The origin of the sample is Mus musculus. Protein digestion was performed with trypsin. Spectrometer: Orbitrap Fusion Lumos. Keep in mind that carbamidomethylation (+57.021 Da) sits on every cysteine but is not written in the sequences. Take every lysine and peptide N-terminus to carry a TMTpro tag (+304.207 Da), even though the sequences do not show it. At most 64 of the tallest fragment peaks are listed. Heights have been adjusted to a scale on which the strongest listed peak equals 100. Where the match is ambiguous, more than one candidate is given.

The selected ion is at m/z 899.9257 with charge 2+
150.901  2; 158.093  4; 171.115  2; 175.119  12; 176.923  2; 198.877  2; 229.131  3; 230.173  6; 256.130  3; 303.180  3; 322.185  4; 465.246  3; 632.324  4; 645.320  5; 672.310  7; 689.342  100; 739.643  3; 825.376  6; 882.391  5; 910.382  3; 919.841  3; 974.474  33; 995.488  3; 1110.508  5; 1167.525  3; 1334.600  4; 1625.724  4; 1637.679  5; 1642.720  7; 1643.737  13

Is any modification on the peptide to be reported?
Negative.

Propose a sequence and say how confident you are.
CSSADGLDGPTMGAR
Assignment confidence: 99%
Next best: none close

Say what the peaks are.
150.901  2 ?; 158.093  4 y1-NH3; 171.115  2 internal GL; 175.119  12 y1; 176.923  2 ?; 198.877  2 ?; 229.131  3 y2-NH3; 230.173  6 ?; 256.130  3 internal GPT; 303.180  3 y3; 322.185  4 ?; 465.246  3 b1; 632.324  4 y6; 645.320  5 ?; 672.310  7 y7-NH3; 689.342  100 y7; 739.643  3 ?; 825.376  6 b5; 882.391  5 b6; 910.382  3 ?; 919.841  3 ?; 974.474  33 y10; 995.488  3 b7; 1110.508  5 b8; 1167.525  3 b9; 1334.600  4 y14; 1625.724  4 ?; 1637.679  5 ?; 1642.720  7 ?; 1643.737  13 ?

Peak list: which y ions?
y1, y3, y6, y7, y10 and y14.

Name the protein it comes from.
Disks large-associated protein 3 (Dlgap3, Q6PFD5), residues 577 to 591.